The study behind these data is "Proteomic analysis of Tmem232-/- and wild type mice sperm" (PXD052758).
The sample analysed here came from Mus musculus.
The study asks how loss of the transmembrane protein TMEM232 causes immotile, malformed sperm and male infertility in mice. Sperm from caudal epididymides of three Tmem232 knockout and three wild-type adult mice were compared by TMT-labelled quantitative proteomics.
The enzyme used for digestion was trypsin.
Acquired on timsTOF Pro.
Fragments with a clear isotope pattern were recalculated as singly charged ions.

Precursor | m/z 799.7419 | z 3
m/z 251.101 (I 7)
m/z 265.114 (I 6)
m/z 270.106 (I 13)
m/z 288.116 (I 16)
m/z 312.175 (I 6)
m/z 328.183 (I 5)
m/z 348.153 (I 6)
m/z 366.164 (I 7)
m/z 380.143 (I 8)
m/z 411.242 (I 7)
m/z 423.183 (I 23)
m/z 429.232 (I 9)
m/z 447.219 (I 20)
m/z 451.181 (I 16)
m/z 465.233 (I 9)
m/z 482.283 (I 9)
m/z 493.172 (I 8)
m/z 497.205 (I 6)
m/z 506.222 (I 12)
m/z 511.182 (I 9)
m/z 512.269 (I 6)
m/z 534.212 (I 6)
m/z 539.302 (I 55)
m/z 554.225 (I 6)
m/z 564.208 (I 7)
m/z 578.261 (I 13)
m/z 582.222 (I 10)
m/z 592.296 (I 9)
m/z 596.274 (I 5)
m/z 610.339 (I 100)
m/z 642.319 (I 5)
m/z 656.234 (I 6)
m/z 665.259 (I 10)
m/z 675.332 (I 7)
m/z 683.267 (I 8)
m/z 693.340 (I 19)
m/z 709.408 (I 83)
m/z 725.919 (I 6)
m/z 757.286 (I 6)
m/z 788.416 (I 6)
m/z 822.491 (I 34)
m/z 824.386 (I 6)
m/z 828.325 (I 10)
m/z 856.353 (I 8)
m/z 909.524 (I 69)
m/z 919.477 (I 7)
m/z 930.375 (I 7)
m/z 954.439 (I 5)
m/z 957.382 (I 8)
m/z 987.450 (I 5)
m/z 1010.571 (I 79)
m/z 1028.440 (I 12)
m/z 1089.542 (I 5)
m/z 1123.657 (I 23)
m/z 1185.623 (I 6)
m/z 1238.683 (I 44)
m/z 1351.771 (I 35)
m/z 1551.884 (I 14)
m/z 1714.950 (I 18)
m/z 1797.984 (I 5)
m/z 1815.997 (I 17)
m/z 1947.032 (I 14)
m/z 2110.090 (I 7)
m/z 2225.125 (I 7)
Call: ATDYMTYTVIDITSLVAGAVHR (very high)
Formula: C106H169N27O34S
Calculated monoisotopic mass: 2396.2046 Da
Intensity explained: 81%
Bond coverage: 19 of 21
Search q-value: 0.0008
From protein: Epididymal-specific lipocalin-5 (Lcn5, A2AJB7)
Position in protein: 120-141
Taxon: Mus musculus
Residues whose order the peaks leave open: A1-T2, H21-R22
Matched peaks:
270.106: b3-H2O
288.116: b3
312.175: y2
328.183: int VID
348.153: int TYT-H2O
366.164: int TYT
380.143: int TDY
411.242: y3
423.183: a4
429.232: int TVID
451.181: b4
465.233: int TYTV
482.283: y4
497.205: int MTYT
511.182: int TDYM
539.302: y5
554.225: a5
564.208: b5-H2O
582.222: b5
610.339: y6
665.259: b6-H2O
683.267: b6
709.408: y7
725.919: y14++
822.491: y8
828.325: b7-H2O
909.524: y9
1010.571: y10
1028.440: b9-H2O
1123.657: y11
1238.683: y12
1351.771: y13
1551.884: y15
1714.950: y16
1797.984: y17-H2O
1815.997: y17
1947.032: y18
2110.090: y19
2225.125: y20